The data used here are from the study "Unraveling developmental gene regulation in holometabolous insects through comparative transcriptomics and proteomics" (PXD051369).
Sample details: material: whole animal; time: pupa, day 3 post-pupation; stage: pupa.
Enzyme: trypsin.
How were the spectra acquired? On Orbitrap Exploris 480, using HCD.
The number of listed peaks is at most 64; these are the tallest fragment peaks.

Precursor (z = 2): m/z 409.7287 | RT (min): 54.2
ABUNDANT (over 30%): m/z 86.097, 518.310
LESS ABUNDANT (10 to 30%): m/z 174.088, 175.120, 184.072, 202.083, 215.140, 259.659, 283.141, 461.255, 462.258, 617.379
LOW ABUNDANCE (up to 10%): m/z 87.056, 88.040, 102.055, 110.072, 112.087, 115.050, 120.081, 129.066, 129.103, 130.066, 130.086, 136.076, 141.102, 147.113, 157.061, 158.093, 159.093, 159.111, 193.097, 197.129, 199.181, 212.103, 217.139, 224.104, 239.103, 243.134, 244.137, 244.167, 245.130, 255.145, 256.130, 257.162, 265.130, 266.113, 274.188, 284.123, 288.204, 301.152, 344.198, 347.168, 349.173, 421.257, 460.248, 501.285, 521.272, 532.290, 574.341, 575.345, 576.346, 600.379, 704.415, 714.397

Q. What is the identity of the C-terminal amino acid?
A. Arginine, R.

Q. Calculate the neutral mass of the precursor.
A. 817.443 Da, found by subtracting 1.00728 from the m/z and multiplying the difference by 2.

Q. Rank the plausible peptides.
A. NSVPFVR
Posterior probability: 99%
Close rivals: -

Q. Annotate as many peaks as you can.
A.
87.056 → a1
112.087 → immonium R-NH3
120.081 → immonium F
158.093 → y1-NH3
174.088 → a2
175.120 → y1
184.072 → b2-H2O
197.129 → int VP
202.083 → b2
245.130 → int PF
257.162 → y2-NH3
259.659 → y4 2+
274.188 → y2
283.141 → b3-H2O
284.123 → b3-NH3
301.152 → b3
344.198 → y6-NH3 2+
421.257 → y3
501.285 → y4-NH3
518.310 → y4
617.379 → y5
704.415 → y6

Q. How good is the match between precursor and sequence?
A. That is an error of -2.2 ppm, since the calculated m/z is 409.7296.

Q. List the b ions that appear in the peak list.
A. b2 and b3.

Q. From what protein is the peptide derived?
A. Facilitated trehalose transporter Tret1 (Tret1, A9ZSY3), residues 12 to 18 (not unique: other genes encoding it, 1).